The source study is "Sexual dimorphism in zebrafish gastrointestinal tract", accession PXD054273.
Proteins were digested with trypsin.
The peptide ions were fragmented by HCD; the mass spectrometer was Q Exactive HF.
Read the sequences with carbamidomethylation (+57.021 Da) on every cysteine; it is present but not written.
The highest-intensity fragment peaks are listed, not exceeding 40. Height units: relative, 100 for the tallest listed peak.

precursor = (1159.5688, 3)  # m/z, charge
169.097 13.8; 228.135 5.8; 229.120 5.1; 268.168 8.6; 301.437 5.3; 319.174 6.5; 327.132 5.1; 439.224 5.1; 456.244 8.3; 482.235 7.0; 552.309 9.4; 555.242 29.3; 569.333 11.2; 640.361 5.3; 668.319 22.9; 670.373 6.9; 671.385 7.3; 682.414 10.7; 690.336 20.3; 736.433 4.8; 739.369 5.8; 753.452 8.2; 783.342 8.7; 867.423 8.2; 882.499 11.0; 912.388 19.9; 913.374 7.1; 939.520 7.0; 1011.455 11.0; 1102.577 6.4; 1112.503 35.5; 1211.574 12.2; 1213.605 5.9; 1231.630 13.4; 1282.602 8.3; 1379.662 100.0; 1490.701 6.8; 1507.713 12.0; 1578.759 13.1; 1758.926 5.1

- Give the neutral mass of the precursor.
  3475.685 Da [(m/z − 1.00728) × 3].

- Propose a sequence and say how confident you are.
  {"QVIDLLAEGYEPDNLDIAQPAVTVEDWYSGR": 0.99}

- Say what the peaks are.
  169.097 [internal PA]; 228.135 [b2]; 229.120 [internal ID]; 268.168 [internal PAV]; 319.174 [y3]; 327.132 [internal PDN]; 439.224 [b4-NH3]; 456.244 [b4]; 482.235 [y4]; 552.309 [b5-NH3]; 555.242 [internal PDNLD]; 569.333 [b5]; 668.319 [y5]; 682.414 [b6]; 690.336 [y12(2+)]; 736.433 [b7-NH3]; 753.452 [b7]; 783.342 [y6]; 882.499 [b8]; 912.388 [y7]; 939.520 [b9]; 1011.455 [y8]; 1102.577 [b10]; 1112.503 [y9]; 1211.574 [y10]; 1213.605 [b11-H2O]; 1231.630 [b11]; 1282.602 [y11]; 1379.662 [y12]; 1490.701 [y13-NH3]; 1507.713 [y13]; 1578.759 [y14]

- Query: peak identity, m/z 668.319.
  m/z 668.319 represents y5, namely the last 5 residues (WYSGR), charge 1+.